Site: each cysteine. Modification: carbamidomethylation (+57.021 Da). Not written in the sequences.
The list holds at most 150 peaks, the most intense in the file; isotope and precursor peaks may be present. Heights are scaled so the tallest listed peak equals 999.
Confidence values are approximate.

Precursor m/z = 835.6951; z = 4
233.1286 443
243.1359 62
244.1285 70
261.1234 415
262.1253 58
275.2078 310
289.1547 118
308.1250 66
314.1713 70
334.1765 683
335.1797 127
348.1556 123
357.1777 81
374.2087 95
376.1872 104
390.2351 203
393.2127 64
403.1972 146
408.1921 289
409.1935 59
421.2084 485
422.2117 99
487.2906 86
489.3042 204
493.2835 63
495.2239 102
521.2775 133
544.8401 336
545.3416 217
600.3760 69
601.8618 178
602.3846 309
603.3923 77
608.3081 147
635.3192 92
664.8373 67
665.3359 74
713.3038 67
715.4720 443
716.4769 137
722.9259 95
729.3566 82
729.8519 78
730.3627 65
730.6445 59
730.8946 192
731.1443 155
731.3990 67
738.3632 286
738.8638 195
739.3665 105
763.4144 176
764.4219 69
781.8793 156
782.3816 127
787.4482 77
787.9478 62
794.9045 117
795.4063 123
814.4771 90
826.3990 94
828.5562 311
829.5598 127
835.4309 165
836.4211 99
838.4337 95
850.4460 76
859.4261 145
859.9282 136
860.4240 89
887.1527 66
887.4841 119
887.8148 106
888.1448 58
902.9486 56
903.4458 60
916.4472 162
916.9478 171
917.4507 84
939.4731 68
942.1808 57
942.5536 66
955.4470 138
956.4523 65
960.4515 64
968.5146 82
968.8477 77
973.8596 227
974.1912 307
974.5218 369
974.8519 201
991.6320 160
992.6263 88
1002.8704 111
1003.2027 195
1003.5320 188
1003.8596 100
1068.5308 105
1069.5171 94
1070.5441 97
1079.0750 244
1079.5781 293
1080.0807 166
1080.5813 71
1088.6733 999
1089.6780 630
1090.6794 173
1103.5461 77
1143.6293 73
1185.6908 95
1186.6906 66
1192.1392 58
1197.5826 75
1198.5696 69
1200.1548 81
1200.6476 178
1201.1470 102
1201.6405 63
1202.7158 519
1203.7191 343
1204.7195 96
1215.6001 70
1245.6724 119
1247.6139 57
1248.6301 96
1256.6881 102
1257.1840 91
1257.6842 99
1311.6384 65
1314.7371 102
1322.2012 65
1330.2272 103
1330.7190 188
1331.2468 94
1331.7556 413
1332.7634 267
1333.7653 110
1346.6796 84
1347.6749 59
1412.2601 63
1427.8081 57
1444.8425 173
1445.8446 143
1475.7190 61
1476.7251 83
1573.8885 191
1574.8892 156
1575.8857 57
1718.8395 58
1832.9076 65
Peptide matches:
1. GYLSPYFINKPENGSVELENPYILLVDKK, 99%
Theoretical neutral mass: 3338.7438 Da | Organism: Photorhabdus laumondii
Matched peaks:
233.1286,PY-CO internal
243.1359,EL internal
244.1285,DK internal
261.1234,PY internal
262.1253,PY internal M+1
275.2078,y2
334.1765,b3
335.1797,b3 M+1
348.1556,SPY internal
357.1777,LEN internal
374.2087,PYI internal
390.2351,y3
393.2127,a4
403.1972,b4-H2O
408.1921,PYF internal
409.1935,PYF internal M+1
421.2084,b4
422.2117,b4 M+1
487.2906,PYIL internal
489.3042,y4
495.2239,SPYF internal
521.2775,PYFI internal
544.8401,y9 2+
545.3416,y9 2+ M+1
600.3760,PYILL internal
601.8618,y10 2+
602.3846,y5
603.3923,y5 M+1
635.3192,PYFIN internal
715.4720,y6
716.4769,y6 M+1
722.9259,y12 2+
763.4144,PYFINK internal
764.4219,PYFINK internal M+1
781.8793,b14-H2O 2+
782.3816,b14-H2O 2+ M+1
787.4482,y13 2+
787.9478,y13 2+ M+1
828.5562,y7
829.5598,y7 M+1
887.1527,y23 3+
887.4841,y23 3+ M+1
887.8148,y23 3+ M+2
888.1448,y23 3+ M+3
973.8596,y25 3+
974.1912,y25 3+ M+1
974.5218,y25 3+ M+2
974.8519,y25 3+ M+3
1002.8704,y26 3+
1003.2027,y26 3+ M+1
1003.5320,y26 3+ M+2
1003.8596,y26 3+ M+3
1069.5171,b19 2+
1079.0750,y19 2+
1079.5781,y19 2+ M+1
1080.0807,y19 2+ M+2
1080.5813,y19 2+ M+3
1088.6733,y9
1089.6780,y9 M+1
1090.6794,y9 M+2
1185.6908,y10-NH3
1186.6906,y10-NH3 M+1
1200.1548,y21 2+
1200.6476,y21 2+ M+1
1201.1470,y21 2+ M+2
1201.6405,y21 2+ M+3
1202.7158,y10
1203.7191,y10 M+1
1204.7195,y10 M+2
1247.6139,b22-H2O 2+
1256.6881,y22 2+
1257.1840,y22 2+ M+1
1257.6842,y22 2+ M+2
1314.7371,y11-NH3
1330.2272,y23 2+
1330.7190,y23 2+ M+1
1331.7556,y11
1332.7634,y11 M+1
1333.7653,y11 M+2
1427.8081,y12-NH3
1444.8425,y12
1445.8446,y12 M+1
1573.8885,y13
1574.8892,y13 M+1
1575.8857,y13 M+2

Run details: Sample organism: Photorhabdus laumondii. Proteins were digested with trypsin. Instrument | Q Exactive.